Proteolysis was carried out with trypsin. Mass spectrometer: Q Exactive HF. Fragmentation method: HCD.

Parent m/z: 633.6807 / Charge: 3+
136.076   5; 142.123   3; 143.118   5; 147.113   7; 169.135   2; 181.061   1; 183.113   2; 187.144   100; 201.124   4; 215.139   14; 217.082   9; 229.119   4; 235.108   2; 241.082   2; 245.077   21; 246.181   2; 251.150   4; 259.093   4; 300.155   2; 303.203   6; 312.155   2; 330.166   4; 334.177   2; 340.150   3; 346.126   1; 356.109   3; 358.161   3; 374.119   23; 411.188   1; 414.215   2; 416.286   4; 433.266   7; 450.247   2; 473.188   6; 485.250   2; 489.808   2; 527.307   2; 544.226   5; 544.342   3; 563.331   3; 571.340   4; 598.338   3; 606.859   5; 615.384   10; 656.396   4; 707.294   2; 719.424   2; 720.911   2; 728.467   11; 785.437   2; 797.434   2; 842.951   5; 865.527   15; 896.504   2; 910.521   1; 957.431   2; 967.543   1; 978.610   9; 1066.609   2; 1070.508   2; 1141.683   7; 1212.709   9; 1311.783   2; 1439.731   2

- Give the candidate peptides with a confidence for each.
  TLDEEVAYLHLAQLGVK
Confidence: 99%

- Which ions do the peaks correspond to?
  136.076 (Y immonium); 147.113 (y1); 187.144 (a2); 201.124 (int(LD-CO)); 215.139 (b2); 217.082 (int(DE-CO)); 229.119 (int(LD)); 235.108 (int(AY)); 241.082 (int(EE-H2O)); 245.077 (int(DE)); 246.181 (y2); 251.150 (int(LH)); 259.093 (int(EE)); 300.155 (int(EVA)); 303.203 (y3); 312.155 (b3-H2O); 330.166 (b3); 334.177 (int(VAY)); 340.150 (int(LDE-H2O)); 356.109 (int(DEE-H2O)); 358.161 (int(LDE)); 374.119 (int(DEE)); 414.215 (int(YLH)); 416.286 (y4); 433.266 (y8(2+)); 450.247 (int(HLAQ)); 473.188 (int(DEEV)); 485.250 (int(AYLH)); 489.808 (y9(2+)); 544.342 (y5); 571.340 (y10(2+)); 606.859 (y11(2+)); 615.384 (y6); 656.396 (y12(2+)); 720.911 (y13(2+)); 728.467 (y7); 785.437 (y14(2+)); 842.951 (y15(2+)); 865.527 (y8); 978.610 (y9); 1141.683 (y10); 1212.709 (y11); 1311.783 (y12)

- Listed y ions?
  y1, y2, y3, y4, y5, y6, y7, y8, y9, y10, y11, y12, y13, y14 and y15.